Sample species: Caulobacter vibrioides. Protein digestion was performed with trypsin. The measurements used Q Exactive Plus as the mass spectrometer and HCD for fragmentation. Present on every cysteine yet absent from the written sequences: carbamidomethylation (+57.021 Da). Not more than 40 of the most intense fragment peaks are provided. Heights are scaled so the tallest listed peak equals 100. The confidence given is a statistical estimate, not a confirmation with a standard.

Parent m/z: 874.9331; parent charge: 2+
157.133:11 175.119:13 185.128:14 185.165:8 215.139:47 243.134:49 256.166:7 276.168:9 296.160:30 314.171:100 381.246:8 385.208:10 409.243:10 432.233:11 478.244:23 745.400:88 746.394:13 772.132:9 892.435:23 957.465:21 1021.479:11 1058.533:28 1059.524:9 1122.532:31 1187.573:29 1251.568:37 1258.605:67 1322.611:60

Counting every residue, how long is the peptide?
Its length is 16 residues.

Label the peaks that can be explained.
175.12 [y1], 276.17 [y2], 478.24 [y4], 745.40 [y7], 892.44 [y8], 1021.48 [y9], 1122.53 [y10], 1251.57 [y11], 1322.61 [y12], 243.13 [b2], 314.17 [b3], 1058.53 [y10-CH4SO], 1187.57 [y11-CH4SO], 1258.61 [y12-CH4SO], 296.16 [b3-H2O], 409.24 [b4-H2O], 215.14 [a2], 157.13 [int. IA-CO], 185.13 [int. IA], 256.17 [int. AIA], 385.21 [int. AIAE]

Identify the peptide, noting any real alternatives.
EIAIAETEM(+15.99)PGLMATR
Conf.: confident

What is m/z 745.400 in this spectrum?
That peak, m/z 745.400, is y7: the last 7 residues (PGLMATR), charge 1+.

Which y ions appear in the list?
y1, y2, y4, y7, y8, y9, y10, y11 and y12.